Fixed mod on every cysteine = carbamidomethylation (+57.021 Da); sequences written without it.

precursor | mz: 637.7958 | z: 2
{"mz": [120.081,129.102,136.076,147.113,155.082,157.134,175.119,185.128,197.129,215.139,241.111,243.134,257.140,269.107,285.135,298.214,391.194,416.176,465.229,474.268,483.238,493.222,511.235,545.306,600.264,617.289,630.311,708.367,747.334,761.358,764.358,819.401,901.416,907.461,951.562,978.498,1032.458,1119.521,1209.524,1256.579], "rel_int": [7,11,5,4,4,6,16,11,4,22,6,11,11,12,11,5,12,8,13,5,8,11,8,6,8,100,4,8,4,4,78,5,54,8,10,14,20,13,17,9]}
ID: ELMHFPESER - almost certain, 99%
Monoisotopic mass: 1273.5761 Da; Error: +0.7 ppm; Cleavages seen: 6 of 9; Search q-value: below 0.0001; Protein match: Amine oxidase domain-containing protein (g.28406, A0A1B6GBZ3); Residues: 223-232; Precursor neutral mass: 1273.577 Da
Interpreted peaks:
| m/z | ion |
|---|---|
| 120.081 | immonium F |
| 175.119 | y1 |
| 215.139 | a2 |
| 241.111 | int(MH-CO) |
| 243.134 | b2 |
| 257.140 | int(HF-CO) |
| 269.107 | int(MH) |
| 285.135 | int(HF) |
| 391.194 | y3 |
| 416.176 | int(MHF) |
| 483.238 | a4 |
| 493.222 | b4-H2O |
| 511.235 | b4 |
| 600.264 | y5-NH3 |
| 617.289 | y5 |
| 747.334 | y6-NH3 |
| 764.358 | y6 |
| 901.416 | y7 |
| 1032.458 | y8 |
Probable second peptide in the scan: ALIAAQYAGGNVK, 2+, precursor 638.36. Ions: y1 147.113, b2 185.128, b3 298.214, y5 474.268, y6 545.306, y7 708.367, y9 907.461, y10 978.498

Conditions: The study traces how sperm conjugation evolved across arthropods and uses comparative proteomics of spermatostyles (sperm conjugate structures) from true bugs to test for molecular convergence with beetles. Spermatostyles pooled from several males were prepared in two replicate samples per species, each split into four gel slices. Recorded for this sample: organism: Cuerna striata; material: spermatostyles (pooled from several males); extract: SDS-PAGE gel slice, in-gel tryptic digest; fraction: gel slice 3. Proteolysis: trypsin. Instrument = Orbitrap Fusion Lumos.